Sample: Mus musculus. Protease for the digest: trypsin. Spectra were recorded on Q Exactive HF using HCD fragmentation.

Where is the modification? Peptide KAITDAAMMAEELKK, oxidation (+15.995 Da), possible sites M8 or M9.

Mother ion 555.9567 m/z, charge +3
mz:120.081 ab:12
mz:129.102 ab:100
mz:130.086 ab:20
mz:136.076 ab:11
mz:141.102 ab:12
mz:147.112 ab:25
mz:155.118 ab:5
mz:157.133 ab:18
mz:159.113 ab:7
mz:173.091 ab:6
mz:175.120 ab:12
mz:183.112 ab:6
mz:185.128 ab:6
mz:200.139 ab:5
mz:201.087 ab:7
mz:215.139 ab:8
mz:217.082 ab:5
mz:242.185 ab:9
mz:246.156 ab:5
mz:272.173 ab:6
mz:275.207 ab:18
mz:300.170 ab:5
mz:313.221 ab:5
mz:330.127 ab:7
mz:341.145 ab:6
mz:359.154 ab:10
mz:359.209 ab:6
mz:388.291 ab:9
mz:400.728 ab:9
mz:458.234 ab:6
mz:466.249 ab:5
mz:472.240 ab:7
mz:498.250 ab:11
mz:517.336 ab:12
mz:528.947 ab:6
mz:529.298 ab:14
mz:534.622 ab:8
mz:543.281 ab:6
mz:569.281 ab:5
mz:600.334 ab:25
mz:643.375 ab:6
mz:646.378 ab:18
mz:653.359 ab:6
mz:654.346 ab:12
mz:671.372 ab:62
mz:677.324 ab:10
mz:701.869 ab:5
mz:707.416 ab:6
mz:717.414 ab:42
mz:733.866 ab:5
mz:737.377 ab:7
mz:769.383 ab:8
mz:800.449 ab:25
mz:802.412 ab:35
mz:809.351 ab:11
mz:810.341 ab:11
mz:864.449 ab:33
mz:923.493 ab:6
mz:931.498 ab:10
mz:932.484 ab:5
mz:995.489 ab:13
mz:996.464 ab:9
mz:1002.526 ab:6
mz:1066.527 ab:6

Localized to M9: KAITDAAMM(+15.99)AEELKK. The signal assigned to b8 at 802.412 and y7 at 864.449 is compatible with M9 and not with M8.

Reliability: 99%
Peak labels: 147.112 is y1, 275.207 is y2, 388.291 is y3, 517.336 is y4, 646.378 is y5, 717.414 is y6, 359.209 is y6^2, 864.449 is y7, 995.489 is y8, 498.250 is y8^2, 1066.527 is y9, 569.281 is y10^2, 677.324 is y12^2, 733.866 is y13^2, 769.383 is y14^2, 200.139 is b2, 313.221 is b3, 529.298 is b5, 600.334 is b6, 671.372 is b7, 802.412 is b8, 129.102 is y1-H2O, 130.086 is y1-NH3, 800.449 is y7-CH4SO, 466.249 is y8-CH4SO^2, 1002.526 is y9-CH4SO, 701.869 is y13-CH4SO^2, 183.112 is b2-NH3, 653.359 is b7-H2O, 654.346 is b7-NH3, 643.375 is a7, 534.622 is precursor-CH4SO^3, 157.133 is internal-AI-CO, 173.091 is internal-AE-CO, 185.128 is internal-AI, 201.087 is internal-AE, 215.139 is internal-IT, 217.082 is internal-TD, 242.185 is internal-LK, 330.127 is internal-AEE, 359.154 is internal-TDAA